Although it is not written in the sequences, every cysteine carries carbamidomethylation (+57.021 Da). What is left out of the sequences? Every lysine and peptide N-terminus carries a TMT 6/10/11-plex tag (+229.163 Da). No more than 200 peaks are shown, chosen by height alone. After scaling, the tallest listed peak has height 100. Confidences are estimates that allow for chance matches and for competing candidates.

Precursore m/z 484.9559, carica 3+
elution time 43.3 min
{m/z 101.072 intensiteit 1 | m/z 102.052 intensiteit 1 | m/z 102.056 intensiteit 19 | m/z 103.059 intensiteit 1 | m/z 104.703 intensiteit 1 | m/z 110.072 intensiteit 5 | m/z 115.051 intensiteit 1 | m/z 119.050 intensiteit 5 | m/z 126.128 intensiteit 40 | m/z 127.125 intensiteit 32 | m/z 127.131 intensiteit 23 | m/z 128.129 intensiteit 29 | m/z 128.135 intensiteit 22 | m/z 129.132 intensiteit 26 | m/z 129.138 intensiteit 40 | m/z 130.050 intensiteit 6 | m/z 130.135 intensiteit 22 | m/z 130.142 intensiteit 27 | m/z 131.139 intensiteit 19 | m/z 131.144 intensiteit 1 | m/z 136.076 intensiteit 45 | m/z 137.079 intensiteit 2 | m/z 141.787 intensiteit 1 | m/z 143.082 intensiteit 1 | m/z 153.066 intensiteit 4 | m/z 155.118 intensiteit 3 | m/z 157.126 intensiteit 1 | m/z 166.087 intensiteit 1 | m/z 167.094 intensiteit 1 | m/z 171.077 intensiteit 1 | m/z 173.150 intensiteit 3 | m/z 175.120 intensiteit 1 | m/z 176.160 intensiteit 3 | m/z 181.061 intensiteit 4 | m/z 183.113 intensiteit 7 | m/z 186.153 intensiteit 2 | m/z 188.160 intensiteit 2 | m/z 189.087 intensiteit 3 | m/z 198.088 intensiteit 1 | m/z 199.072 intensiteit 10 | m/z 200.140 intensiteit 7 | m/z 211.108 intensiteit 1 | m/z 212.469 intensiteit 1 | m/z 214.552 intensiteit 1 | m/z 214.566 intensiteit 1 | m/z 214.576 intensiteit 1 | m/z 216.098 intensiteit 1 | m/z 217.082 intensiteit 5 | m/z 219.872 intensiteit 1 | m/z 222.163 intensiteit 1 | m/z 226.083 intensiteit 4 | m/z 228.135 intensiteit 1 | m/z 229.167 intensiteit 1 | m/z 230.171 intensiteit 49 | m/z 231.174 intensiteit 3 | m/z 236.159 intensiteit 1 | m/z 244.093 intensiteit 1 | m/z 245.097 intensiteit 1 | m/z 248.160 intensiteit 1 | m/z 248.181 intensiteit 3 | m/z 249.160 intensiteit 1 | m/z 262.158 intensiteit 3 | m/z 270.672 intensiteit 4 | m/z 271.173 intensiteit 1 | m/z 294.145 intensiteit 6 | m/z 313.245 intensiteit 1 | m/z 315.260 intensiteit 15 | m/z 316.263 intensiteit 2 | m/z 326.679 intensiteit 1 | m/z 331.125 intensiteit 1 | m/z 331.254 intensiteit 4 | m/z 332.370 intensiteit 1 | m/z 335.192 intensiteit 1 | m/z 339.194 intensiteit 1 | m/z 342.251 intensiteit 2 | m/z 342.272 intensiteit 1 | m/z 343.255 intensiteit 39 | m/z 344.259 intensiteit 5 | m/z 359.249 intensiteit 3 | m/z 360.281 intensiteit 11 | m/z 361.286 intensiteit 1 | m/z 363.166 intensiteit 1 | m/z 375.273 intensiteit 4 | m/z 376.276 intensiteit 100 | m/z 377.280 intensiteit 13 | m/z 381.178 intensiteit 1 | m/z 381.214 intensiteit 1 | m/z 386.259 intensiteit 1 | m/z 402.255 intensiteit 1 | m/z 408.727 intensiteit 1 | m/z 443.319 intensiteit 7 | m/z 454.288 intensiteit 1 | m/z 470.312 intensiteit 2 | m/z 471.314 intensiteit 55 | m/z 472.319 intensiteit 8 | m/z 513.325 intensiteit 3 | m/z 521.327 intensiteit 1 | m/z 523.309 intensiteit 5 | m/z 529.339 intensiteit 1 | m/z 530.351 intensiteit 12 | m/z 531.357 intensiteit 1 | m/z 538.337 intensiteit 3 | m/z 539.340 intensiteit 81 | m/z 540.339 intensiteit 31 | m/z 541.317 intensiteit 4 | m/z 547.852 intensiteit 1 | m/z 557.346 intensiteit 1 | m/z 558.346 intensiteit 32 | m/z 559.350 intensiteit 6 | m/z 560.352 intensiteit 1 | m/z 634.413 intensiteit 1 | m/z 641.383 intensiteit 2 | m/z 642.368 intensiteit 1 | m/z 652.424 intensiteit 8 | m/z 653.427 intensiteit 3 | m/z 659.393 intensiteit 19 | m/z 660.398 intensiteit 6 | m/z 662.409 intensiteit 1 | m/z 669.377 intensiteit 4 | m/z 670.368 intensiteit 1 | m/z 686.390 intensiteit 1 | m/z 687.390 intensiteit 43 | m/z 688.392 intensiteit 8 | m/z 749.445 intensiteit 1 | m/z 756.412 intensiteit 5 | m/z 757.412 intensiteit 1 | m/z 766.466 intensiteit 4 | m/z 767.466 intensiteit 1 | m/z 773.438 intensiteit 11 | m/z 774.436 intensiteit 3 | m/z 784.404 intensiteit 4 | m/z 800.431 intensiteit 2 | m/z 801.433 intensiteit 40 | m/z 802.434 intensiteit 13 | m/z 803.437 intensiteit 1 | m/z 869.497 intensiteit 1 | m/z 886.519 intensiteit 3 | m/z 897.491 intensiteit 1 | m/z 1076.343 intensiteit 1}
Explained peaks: y1 = 376.276, y2 = 539.340, y3 = 652.424, y4 = 766.466, b1 = 343.255, b2 = 471.314, b3 = 558.346, b4 = 687.390, b5 = 801.433, y1-17 = 359.249, y2-18 = 521.327, y3-18 = 634.413, y4-17 = 749.445, b2-17 = 454.288, b3-17 = 541.317, b4-18 = 669.377, b4-17 = 670.368, b5-17 = 784.404, b6-17 = 897.491, a1 = 315.260, a2 = 443.319, a3 = 530.351, a4 = 659.393, a5 = 773.438, int(SE-28) = 189.087, int(QS-18) = 198.088, int(SE-18) = 199.072, int(NL-28) = 200.140, int(QS) = 216.098, int(SE) = 217.082, int(EN-18) = 226.083, int(NL) = 228.135, int(EN) = 244.093, int(SEN) = 331.125, imm(Q) = 101.072, imm(E) = 102.056, imm(Y) = 136.076, intact tag = 230.171, reporter = 126.128, reporter = 127.125, reporter = 127.131, reporter = 128.129, reporter = 128.135, reporter = 129.132, reporter = 129.138, reporter = 130.135, reporter = 130.142, reporter = 131.139, reporter = 131.144, imm(E) 13C = 103.059, imm(Y) 13C = 137.079, intact tag 13C = 231.174, a1 13C = 316.263, b1 13C = 344.259, y1 13C = 377.280, b2 13C = 472.319, a3 13C = 531.357, y2 13C = 540.339, b3 13C = 559.350, b3 13C2 = 560.352, y3 13C = 653.427, a4 13C = 660.398, b4 13C = 688.392, y4 13C = 767.466, a5 13C = 774.436, b5 13C = 802.434, b5 13C2 = 803.437
Ranking:
  LQSENLYK (prob. 99%)
Modifications: only the fixed ones
Explained intensity: 88%
Measured neutral mass: 1451.846 Da

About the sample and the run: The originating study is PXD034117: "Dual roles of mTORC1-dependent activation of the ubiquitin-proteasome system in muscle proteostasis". Organism: Mus musculus. Experimental condition: material: skeletal muscle. Proteins were proteolysed with trypsin. Spectra from Q Exactive HF.